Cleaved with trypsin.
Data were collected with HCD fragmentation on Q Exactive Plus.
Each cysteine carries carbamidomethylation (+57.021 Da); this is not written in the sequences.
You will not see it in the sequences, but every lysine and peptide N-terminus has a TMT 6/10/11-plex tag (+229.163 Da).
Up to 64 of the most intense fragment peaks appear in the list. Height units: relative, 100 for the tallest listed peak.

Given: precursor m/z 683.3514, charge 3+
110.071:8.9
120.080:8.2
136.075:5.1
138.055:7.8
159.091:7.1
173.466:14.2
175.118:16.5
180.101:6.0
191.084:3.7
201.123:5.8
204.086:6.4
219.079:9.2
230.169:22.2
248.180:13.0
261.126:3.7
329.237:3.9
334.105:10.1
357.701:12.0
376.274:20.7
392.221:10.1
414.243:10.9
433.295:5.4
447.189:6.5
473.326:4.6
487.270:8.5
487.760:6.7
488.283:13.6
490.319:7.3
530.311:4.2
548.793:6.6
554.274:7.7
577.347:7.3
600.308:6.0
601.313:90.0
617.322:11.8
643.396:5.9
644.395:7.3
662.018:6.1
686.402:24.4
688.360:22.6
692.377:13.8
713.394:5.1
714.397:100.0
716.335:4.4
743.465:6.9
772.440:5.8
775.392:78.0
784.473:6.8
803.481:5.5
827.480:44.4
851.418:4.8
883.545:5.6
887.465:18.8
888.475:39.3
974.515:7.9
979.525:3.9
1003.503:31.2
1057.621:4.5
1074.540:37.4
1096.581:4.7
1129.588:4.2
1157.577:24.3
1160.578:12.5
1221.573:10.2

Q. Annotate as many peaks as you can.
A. y1 175.118 | y4 488.283 | y5 617.322 | y6 688.360 | y7 775.392 | y8 888.475 | y9 1003.503 | y10 1074.540 | y11 1221.573 | b3 487.270 | b4 601.313 | b5 714.397 | b6 827.480 | b7 974.515 | b9 1160.578 | y11-CH4SO 1157.577 | b9-CH4SO 1096.581 | a5 686.402 | precursor-CH4SO+++ 662.018 | M(+15.99)A-CO internal 191.084 | IS internal 201.123 | M(+15.99)A internal 219.079 | LM(+15.99) internal 261.126 | M(+15.99)AD internal 334.105 | LM(+15.99)AD internal 447.189 | intact tag 230.169

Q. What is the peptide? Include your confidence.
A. EGANILM(+15.99)ADISAEALER
Match confidence: confident

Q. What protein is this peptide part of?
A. Putative short-chain protein (CTHT_0010790, G0S0P8, Chaetomium thermophilum), residues 33 to 49.

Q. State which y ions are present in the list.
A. y1, y4, y5, y6, y7, y8, y9, y10 and y11.

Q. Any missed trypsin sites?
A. None present.

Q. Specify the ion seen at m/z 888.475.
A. m/z 888.475 is labelled y8, which refers to the last 8 residues (ISAEALER), charge 1+.